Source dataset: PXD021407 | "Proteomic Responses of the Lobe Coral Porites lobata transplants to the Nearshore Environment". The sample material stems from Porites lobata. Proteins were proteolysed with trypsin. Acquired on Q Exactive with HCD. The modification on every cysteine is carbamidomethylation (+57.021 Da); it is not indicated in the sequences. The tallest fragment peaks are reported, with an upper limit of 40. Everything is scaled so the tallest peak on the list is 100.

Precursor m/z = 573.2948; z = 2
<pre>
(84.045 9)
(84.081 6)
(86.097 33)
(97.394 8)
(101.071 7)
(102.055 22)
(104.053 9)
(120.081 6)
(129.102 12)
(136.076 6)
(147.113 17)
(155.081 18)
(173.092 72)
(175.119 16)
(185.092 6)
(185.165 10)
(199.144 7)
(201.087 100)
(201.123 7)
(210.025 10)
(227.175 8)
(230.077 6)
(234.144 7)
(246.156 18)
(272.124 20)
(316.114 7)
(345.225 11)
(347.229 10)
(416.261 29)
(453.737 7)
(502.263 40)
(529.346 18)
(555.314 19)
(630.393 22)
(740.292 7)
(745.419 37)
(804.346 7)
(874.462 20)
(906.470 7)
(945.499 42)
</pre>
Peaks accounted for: 84.05 [E-18 immonium], 86.10 [L/I immonium], 102.06 [E immonium], 173.09 [a2], 175.12 [y1], 201.09 [b2], 246.16 [y2], 272.12 [b3], 316.11 [internal AED], 345.23 [y3], 416.26 [y4], 529.35 [y5], 630.39 [y6], 745.42 [y7], 874.46 [y8], 945.50 [y9]
Match: AEAEDTIAVAR
ID confidence: 99%
PTMs: none
Calculated mass: 1144.5724 Da
Precursor error: +2.3 ppm
Cleavages seen: 9 of 10
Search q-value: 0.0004
Species: Porites lobata
Precursor neutral mass: 1144.575 Da
Order not fixed by the main ion series: A1-E2